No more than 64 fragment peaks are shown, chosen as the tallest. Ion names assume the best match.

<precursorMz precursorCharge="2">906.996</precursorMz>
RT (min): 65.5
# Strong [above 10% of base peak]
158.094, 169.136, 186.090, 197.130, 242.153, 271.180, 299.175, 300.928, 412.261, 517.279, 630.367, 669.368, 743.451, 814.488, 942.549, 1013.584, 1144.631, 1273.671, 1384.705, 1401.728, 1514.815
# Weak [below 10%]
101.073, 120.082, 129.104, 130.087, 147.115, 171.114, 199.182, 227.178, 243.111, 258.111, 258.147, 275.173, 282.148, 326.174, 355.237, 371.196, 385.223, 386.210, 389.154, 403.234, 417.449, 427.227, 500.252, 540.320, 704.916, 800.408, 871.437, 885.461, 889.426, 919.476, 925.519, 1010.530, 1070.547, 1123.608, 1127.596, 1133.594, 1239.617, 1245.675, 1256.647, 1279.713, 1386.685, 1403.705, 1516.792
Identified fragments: y1 147.12 | y2 275.17 | y3 403.23 | y4 517.28 | y5 630.37 | y6 743.45 | y7 814.49 | y8 942.55 | y9 1013.58 | y10 1144.63 | y11 1273.67 | y12 1401.73 | y13 1514.82 | b2 186.09 | b3 299.18 | b4 412.26 | b5 540.32 | b6 669.37 | b7 800.41 | b8 871.44 | b10 1070.55 | y1-H2O 129.10 | y1-NH3 130.09 | y2-NH3 258.15 | y3-H2O 385.22 | y3-NH3 386.21 | y4-NH3 500.25 | y8-NH3 925.52 | y10-NH3 1127.60 | y11-NH3 1256.65 | y12-NH3 1384.71 | b3-NH3 282.15 | a2 158.09 | a3 271.18 | int(LL-CO) 199.18 | int(LL) 227.18 | int(LQ) 242.15 | int(NQ) 243.11 | int(QE) 258.11 | int(LLQ) 355.24 | int(LQE) 371.20 | int(QEM) 389.15 | immonium Q 101.07
Proposed peptide: NALLQEMAQALLNQQK 99%
Calculated mass: 1811.9564 Da
Neutral mass: 1811.977 Da
Residues the ladder does not order: N1-A2

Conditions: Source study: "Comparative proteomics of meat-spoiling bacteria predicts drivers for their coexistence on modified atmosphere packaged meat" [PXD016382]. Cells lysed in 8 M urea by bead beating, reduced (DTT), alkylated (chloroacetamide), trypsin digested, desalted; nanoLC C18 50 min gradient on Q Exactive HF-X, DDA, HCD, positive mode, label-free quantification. Conditions of this sample: material: bacterial cells; medium: meat simulation medium; time: exponential growth phase. For digestion, trypsin was used. Instrument and fragmentation method: Q Exactive HF-X, HCD.